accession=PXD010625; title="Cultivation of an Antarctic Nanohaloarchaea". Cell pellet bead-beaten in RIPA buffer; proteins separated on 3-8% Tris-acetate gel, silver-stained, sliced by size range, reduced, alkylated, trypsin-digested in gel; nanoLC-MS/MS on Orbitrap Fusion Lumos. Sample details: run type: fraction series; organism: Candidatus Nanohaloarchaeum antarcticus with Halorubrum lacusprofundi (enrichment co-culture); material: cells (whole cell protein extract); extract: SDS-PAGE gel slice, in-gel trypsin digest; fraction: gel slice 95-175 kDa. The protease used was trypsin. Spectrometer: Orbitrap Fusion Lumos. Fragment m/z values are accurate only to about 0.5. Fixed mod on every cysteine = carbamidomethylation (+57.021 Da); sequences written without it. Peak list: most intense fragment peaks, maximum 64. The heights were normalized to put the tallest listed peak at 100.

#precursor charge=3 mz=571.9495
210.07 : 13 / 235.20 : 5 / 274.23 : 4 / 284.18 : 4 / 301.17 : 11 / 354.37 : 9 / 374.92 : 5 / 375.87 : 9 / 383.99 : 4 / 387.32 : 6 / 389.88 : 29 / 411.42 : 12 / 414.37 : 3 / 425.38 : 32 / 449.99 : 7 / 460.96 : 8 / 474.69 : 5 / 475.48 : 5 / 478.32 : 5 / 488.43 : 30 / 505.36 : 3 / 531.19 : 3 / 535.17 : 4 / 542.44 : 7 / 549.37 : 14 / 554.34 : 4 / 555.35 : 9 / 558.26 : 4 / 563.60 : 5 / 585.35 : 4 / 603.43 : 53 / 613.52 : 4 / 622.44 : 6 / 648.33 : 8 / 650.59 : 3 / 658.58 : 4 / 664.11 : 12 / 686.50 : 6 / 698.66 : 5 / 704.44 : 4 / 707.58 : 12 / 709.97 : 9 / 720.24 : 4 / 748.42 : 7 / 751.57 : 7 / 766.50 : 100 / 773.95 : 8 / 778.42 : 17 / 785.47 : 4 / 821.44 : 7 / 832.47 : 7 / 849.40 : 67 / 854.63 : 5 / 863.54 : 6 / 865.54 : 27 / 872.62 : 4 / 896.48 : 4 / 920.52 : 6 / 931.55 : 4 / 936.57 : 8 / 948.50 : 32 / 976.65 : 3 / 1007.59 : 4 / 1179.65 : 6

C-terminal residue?
R, that is, arginine.

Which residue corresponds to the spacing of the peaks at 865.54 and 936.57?
The distance between the peaks is 71.03, which fits the residue mass of alanine (A), 71.04.

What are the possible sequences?
* YHPHGDAAVYDTIVR - very high

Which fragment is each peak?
{"274.23": "y2", "387.32": "y3", "488.43": "y4", "603.43": "y5", "766.50": "y6", "865.54": "y7", "936.57": "y8", "1007.59": "y9", "1179.65": "y11", "707.58": "y13²⁺", "301.17": "b2", "354.37": "b6²⁺", "778.42": "b7", "389.88": "b7²⁺", "849.40": "b8", "425.38": "b8²⁺", "948.50": "b9", "748.42": "y6-H2O"}

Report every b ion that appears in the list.
b2, b6, b7, b8 and b9.

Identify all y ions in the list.
y2, y3, y4, y5, y6, y7, y8, y9, y11 and y13.

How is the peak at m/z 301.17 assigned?
It is b2 at m/z 301.17: the first 2 residues (YH), charge 1+.